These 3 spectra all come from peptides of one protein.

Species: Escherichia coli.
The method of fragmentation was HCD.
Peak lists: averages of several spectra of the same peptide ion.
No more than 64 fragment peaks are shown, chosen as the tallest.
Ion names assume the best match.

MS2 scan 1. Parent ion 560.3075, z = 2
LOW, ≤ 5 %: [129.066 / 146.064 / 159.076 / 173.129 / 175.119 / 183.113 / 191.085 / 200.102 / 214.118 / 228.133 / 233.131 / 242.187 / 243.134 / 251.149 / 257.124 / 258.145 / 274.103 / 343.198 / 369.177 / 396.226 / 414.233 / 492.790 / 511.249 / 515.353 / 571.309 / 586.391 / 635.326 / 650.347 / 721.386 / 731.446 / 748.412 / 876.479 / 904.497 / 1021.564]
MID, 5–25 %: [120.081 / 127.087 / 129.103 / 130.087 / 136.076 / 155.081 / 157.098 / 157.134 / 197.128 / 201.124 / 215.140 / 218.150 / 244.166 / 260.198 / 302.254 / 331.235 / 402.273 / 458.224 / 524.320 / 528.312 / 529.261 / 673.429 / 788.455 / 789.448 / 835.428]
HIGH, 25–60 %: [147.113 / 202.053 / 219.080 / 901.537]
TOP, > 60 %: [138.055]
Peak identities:
* 147.113 = y1
* 260.198 = y2
* 331.235 = y3
* 402.273 = y4
* 515.353 = y5
* 586.391 = y6
* 673.429 = y7
* 788.455 = y8
* 901.537 = y9
* 219.080 = b2
* 129.103 = y1-H2O
* 130.087 = y1-NH3
* 242.187 = y2-H2O
* 155.081 = b2-CH4SO
* 191.085 = a2
* 528.312 = prec-CH4SO++
* 274.103 = internal DSA
* 343.198 = internal SAIA
* 789.448 = y8 isotope
Top hit: AM[Oxidation]LDSAIAALK - high, 99%

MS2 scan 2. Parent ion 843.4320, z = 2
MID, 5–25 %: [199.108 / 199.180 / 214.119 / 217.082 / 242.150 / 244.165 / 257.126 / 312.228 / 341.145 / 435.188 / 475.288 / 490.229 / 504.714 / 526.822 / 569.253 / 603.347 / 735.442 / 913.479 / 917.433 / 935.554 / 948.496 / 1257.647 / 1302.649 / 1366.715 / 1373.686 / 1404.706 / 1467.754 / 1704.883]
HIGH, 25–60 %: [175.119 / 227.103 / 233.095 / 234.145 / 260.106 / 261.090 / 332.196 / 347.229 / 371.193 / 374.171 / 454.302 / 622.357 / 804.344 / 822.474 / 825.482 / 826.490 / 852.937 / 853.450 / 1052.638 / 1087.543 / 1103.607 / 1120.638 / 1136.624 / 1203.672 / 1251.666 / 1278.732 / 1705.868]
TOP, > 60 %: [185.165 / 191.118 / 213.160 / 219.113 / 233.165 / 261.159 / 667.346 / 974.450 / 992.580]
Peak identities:
* 234.145 = y2
* 347.229 = y3
* 475.288 = y4
* 622.357 = y5
* 735.442 = y6
* 822.474 = y7
* 935.554 = y8
* 992.580 = y9
* 1120.638 = y10
* 1366.715 = y12
* 1467.754 = y13
* 219.113 = b2
* 435.188 = b4
* 1103.607 = y10-NH3
* 191.118 = a2
Top hit: AFTDMQGLSLFQLSK - high, 99%

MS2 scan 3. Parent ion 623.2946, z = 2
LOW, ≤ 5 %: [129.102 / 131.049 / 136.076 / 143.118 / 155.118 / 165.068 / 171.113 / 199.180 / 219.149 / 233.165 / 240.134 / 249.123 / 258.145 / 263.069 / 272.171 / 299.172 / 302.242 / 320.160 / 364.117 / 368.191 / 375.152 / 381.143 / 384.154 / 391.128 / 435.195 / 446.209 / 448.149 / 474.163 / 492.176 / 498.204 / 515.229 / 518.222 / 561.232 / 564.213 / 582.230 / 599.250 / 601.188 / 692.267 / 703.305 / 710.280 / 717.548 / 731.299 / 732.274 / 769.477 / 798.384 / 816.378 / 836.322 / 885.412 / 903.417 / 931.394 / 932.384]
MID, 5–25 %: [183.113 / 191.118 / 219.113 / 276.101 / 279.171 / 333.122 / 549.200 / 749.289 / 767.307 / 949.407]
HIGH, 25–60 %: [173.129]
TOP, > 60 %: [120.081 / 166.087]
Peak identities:
* 166.087 = y1
* 279.171 = y2
* 219.113 = b2
* 320.160 = b3
* 435.195 = b4
* 582.230 = b5
* 710.280 = b6
* 767.307 = b7
* 518.222 = b5-CH4SO
* 564.213 = b5-H2O
* 692.267 = b6-H2O
* 703.305 = b7-CH4SO
* 749.289 = b7-H2O
* 816.378 = b8-CH4SO
* 903.417 = b9-CH4SO
* 949.407 = b9-H2O
* 191.118 = a2
* 143.118 = internal GL-CO
* 171.113 = internal GL
* 240.134 = internal GLS-H2O
* 249.123 = internal FT
* 258.145 = internal GLS
* 263.069 = internal DM[Oxidation]
* 276.101 = internal M[Oxidation]Q
* 299.172 = internal QGL
* 333.122 = internal M[Oxidation]QG
* 364.117 = internal TDM[Oxidation]
* 391.128 = internal DM[Oxidation]Q
* 446.209 = internal M[Oxidation]QGL
* 448.149 = internal DM[Oxidation]QG
* 492.176 = internal TDM[Oxidation]Q
* 120.081 = immonium F
Top hit: AFTDM[Oxidation]QGLSLF - high, 99%

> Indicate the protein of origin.
Flagellar hook-associated protein 3 (flgL, P29744).

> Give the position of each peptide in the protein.
AMLDSAIAALK (202-212), AFTDMQGLSLF (303-313), AFTDMQGLSLFQLSK (303-317).

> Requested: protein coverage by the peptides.
The covered part amounts to 26 of 317 residues (8%).